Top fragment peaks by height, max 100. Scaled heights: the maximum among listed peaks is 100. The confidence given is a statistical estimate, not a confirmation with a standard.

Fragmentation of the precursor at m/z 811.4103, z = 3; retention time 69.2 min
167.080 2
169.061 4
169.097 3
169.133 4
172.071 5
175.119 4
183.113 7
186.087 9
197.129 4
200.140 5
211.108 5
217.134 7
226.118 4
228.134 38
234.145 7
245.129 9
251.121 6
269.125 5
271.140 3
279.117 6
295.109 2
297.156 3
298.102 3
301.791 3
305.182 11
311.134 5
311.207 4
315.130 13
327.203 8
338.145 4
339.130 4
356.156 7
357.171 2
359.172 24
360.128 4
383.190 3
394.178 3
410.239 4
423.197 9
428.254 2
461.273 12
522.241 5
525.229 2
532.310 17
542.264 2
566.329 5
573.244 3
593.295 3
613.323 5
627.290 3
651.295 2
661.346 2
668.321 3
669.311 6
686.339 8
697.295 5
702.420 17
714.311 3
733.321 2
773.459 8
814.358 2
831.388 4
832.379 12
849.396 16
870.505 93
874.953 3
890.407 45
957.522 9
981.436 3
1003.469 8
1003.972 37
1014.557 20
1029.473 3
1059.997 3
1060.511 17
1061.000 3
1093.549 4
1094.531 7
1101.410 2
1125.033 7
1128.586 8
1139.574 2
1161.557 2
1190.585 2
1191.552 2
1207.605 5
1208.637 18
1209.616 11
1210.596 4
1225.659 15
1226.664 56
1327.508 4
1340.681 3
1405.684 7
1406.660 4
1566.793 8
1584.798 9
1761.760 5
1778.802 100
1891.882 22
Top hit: LNVTEEYPFNPNGSPAGIAGVASK 99%
Monoisotopic mass: 2431.2020 Da
Precursor mass error: +2.9 ppm
Matched intensity: 43%
From protein: Phosphoribosylformylglycinamidine synthase (SMACR_03769, A0A8S8ZIR4)
Location: 1285-1308
Neutral mass: 2431.209 Da
Identified fragments:
mz,ion
200.140,a2
211.108,b2-17
226.118,internal-PAG
228.134,b2
234.145,y2
269.125,internal-PNG
305.182,y3
327.203,b3
356.156,internal-PNGS
359.172,internal-PFN
410.239,b4-18
428.254,b4
461.273,y5
532.310,y6
613.323,y14^2
627.290,internal-PFNPNG
661.346,y15-18^2
668.321,b6-18
669.311,b6-17
686.339,b6
702.420,y8
773.459,y9
831.388,b7-18
832.379,b7-17
849.396,b7
870.505,y10
957.522,y11
1014.557,y12
1094.531,y22-17^2
1128.586,y13
1208.637,y14-17
1225.659,y14
1566.793,y17-17

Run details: The analysed material came from Sordaria macrospora. Recorded for this sample: strain: R19027 (wild type); genotype: wild type; genome: PRJNA391581; material: mycelium; time: 7 days; medium: BMM liquid medium; method: trypsin digestion, pH 8. Peptides were produced with trypsin as the protease.